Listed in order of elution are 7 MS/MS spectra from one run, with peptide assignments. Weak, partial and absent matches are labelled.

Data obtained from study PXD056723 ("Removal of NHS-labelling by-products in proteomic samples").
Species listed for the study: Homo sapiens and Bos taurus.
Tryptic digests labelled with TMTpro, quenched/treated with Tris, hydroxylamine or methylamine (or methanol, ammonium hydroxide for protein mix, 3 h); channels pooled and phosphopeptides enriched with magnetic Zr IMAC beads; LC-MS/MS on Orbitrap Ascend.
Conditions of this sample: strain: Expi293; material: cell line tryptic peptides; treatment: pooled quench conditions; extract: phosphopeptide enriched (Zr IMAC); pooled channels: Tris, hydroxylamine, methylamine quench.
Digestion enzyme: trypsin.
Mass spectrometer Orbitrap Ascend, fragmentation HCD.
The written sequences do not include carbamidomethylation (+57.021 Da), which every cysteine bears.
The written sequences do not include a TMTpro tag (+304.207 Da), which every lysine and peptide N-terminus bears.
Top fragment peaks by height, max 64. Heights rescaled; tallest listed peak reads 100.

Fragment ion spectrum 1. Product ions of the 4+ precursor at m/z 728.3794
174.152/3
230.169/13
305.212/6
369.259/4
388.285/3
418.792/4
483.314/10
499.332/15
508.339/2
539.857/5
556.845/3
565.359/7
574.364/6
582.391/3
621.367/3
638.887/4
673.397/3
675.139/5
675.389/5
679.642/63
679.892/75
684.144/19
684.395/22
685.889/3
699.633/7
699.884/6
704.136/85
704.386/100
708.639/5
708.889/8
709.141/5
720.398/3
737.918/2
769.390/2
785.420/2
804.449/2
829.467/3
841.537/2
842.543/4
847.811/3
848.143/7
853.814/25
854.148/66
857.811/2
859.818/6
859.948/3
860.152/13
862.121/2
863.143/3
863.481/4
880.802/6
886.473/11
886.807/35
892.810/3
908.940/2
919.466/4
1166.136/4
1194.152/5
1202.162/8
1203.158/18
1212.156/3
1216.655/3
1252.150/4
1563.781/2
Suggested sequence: DIKEMS(+79.97)EEM(+15.99)DKNK via the M+1 peak - 40%; alternatively DIKEM(+15.99)S(+79.97)EEMDKNK via the M+1 peak - 35%
These differ only in where the modification sits.
Measured neutral mass: 2909.488 Da (M+1 peak)
Peak identities, taking the likeliest candidate:
m/z 305.212: cleaved tag
m/z 483.314: b3++
m/z 499.332: y3++
m/z 556.845: y4++
m/z 565.359: y2
m/z 621.367: y5-H2O++
m/z 685.889: y6-H2O++

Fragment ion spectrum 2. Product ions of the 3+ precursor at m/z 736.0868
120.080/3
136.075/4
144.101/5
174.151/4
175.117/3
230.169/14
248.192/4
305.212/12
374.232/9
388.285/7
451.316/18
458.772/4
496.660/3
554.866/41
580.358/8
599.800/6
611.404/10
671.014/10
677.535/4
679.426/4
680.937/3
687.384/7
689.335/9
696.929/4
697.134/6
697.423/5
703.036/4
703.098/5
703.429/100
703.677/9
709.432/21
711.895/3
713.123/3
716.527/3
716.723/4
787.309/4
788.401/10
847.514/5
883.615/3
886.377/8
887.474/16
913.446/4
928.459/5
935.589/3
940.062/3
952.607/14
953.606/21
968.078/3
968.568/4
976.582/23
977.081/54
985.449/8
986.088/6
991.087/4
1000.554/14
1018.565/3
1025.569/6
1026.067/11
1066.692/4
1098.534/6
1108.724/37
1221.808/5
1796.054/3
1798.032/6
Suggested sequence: S(+79.97)GEEVVIPQKK - 99%
Modifications: phosphorylation on S1; Measured neutral mass: 2205.239 Da; Order taken from the database: S1-E4, P8-Q9
Peak identities:
m/z 305.212: cleaved tag
m/z 451.316: y1
m/z 554.866: y4++
m/z 611.404: y5++
m/z 689.335: b4-H3PO4
m/z 703.429: p-H3PO4+++
m/z 787.309: b4
m/z 788.401: b5-H3PO4
m/z 883.615: y2
m/z 886.377: b5
m/z 887.474: b6-H3PO4
m/z 985.449: b6
m/z 1000.554: b7-H3PO4
m/z 1098.534: b7
m/z 1108.724: y4
m/z 1221.808: y5

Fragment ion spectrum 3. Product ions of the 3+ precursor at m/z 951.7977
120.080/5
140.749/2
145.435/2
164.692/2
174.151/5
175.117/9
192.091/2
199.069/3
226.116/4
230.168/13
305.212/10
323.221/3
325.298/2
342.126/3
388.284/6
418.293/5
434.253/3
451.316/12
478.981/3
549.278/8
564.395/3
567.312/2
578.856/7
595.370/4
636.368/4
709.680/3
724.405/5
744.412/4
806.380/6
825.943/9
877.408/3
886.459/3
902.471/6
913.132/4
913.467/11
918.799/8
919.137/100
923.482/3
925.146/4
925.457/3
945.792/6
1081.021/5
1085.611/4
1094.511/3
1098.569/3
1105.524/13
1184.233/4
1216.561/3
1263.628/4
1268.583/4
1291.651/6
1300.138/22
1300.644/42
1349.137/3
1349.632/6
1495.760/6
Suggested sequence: EDQEALDYFS(+79.97)DKESGK - 99%
Modifications: phosphorylation on S10; Taxon: Homo sapiens; Measured neutral mass: 2852.371 Da; Order taken from the database: Q3-E4, L6-D7, F9-S10, S14-G15
Peak identities:
m/z 120.080: F immonium
m/z 305.212: cleaved tag
m/z 434.253: b1
m/z 451.316: y1
m/z 549.278: b2
m/z 578.856: y5++
m/z 595.370: y3
m/z 636.368: y6++
m/z 724.405: y4
m/z 744.412: y8-H3PO4++
m/z 806.380: b4
m/z 825.943: y9-H3PO4++
m/z 877.408: b5
m/z 919.137: p-H3PO4+++
m/z 945.792: p-H2O+++
m/z 1081.021: b13-H3PO4++
m/z 1105.524: b7
m/z 1268.583: b8

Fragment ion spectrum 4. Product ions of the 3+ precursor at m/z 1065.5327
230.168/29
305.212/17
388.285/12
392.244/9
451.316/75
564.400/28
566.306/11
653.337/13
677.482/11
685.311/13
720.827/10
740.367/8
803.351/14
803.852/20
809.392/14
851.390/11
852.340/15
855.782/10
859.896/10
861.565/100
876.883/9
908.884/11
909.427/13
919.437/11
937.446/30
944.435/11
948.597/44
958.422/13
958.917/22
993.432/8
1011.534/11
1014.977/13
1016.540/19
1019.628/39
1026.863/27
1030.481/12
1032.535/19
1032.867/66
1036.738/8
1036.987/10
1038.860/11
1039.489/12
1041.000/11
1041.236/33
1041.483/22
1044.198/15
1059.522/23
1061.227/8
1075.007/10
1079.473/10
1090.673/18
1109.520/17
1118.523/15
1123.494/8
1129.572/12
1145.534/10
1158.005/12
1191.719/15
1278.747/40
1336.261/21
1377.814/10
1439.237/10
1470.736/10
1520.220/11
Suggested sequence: SSSSSS(+79.97)QPEHSAM(+15.99)LVSTAASPSLIK via the M+1 peak - 80%; alternatively SSSSSSQPEHS(+79.97)AM(+15.99)LVSTAASPSLIK via the M+1 peak - 15%
These differ only in where the modification sits.
Taxon: Homo sapiens; Measured neutral mass: 3193.576 Da (M+1 peak)
Peak identities, taking the likeliest candidate:
m/z 305.212: cleaved tag
m/z 392.244: b1
m/z 451.316: y1
m/z 564.400: y2
m/z 566.306: b3
m/z 653.337: b4
m/z 677.482: y3
m/z 740.367: b5
m/z 803.351: b13-H3PO4++
m/z 803.852: b13-H3PO4++ isotope
m/z 809.392: b6-H3PO4
m/z 852.340: b13++
m/z 859.896: b14-H3PO4++
m/z 861.565: y5
m/z 908.884: b14++
m/z 909.427: b15-H3PO4++
m/z 937.446: b7-H3PO4
m/z 948.597: y6
m/z 958.422: b15++
m/z 958.917: b15++ isotope
m/z 1019.628: y7
m/z 1032.535: p-H3PO4+++
m/z 1032.867: p-H3PO4+++ isotope
m/z 1059.522: p-NH3+++
m/z 1090.673: y8
m/z 1123.494: b19++
m/z 1158.005: b20-H2O++
m/z 1191.719: y9
m/z 1278.747: y10
m/z 1377.814: y11

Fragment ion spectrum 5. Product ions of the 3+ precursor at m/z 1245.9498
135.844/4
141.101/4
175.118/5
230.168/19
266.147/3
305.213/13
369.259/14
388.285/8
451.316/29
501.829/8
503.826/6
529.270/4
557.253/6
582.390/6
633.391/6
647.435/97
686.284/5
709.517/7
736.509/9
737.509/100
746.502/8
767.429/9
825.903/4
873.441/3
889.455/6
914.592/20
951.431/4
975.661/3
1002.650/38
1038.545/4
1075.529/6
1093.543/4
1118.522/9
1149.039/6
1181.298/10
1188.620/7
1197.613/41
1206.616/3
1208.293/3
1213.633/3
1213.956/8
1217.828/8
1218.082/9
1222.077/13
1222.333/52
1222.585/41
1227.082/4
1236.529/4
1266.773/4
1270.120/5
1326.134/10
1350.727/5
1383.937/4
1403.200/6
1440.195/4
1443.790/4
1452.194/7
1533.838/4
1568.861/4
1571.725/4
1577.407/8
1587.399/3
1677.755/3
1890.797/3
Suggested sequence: KPPAPPS(+79.97)PVQSQS(+79.97)PSTNWS(+79.97)PAVPVK - 65%; alternatively KPPAPPS(+79.97)PVQS(+79.97)QSPSTNWS(+79.97)PAVPVK - 15%
These differ only in where the modification sits.
Measured neutral mass: 3734.828 Da
Peak identities, taking the likeliest candidate:
m/z 266.147: internal-PPA
m/z 305.213: cleaved tag
m/z 369.259: b1++
m/z 451.316: y1
m/z 501.829: b4++
m/z 633.391: b7-H3PO4++
m/z 647.435: y3
m/z 686.284: internal-PPS(+79.97)PVQ
m/z 709.517: a1
m/z 737.509: b1
m/z 746.502: y4
m/z 914.592: y6
m/z 1002.650: b4
m/z 1075.529: b14-NH3++
m/z 1568.861: y12-H3PO4

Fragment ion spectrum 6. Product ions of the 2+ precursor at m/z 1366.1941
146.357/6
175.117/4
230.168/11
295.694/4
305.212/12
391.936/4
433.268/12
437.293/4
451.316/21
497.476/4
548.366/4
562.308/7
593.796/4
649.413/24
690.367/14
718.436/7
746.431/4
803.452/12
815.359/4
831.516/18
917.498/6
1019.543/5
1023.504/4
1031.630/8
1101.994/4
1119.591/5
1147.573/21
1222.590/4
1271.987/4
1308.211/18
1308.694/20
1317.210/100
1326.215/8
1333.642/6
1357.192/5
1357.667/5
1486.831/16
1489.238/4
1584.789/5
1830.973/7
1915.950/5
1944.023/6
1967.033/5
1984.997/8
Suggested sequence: QEQINTEPLEDTVLS(+79.97)PTK via the M+1 peak - 95%
Modifications: phosphorylation on S15; Taxon: Homo sapiens; Measured neutral mass: 2730.374 Da (M+1 peak); Order taken from the database: T6-E7, P8-S15, P16-T17
Peak identities:
m/z 305.212: cleaved tag
m/z 433.268: b1
m/z 451.316: y1
m/z 562.308: b2
m/z 649.413: y3
m/z 690.367: b3
m/z 718.436: y4-H3PO4
m/z 803.452: b4
m/z 831.516: y5-H3PO4
m/z 917.498: b5
m/z 1031.630: y7-H3PO4
m/z 1119.591: a7
m/z 1147.573: b7
m/z 1357.192: p-NH3++

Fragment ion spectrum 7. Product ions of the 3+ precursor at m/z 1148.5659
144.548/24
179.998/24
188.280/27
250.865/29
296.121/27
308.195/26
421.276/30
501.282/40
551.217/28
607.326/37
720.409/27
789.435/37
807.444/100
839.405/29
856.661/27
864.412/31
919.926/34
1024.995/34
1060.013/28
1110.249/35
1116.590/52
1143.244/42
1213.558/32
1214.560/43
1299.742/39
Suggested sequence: ASGSLSPPILAPLSPGAEIS(+79.97)PHDLSLESCR via the M+1 peak - 45%; alternatively ASGSLSPPILAPLS(+79.97)PGAEISPHDLSLESCR via the M+1 peak - 15%
These differ only in where the modification sits.
Measured neutral mass: 3442.676 Da (M+1 peak)
Peak identities, taking the likeliest candidate:
m/z 308.195: internal-PPI
m/z 421.276: internal-PPIL
m/z 551.217: y4
m/z 607.326: b4
m/z 720.409: b5
m/z 789.435: b6-H2O
m/z 807.444: b6
m/z 864.412: y7
m/z 1213.558: y10
m/z 1214.560: y10 isotope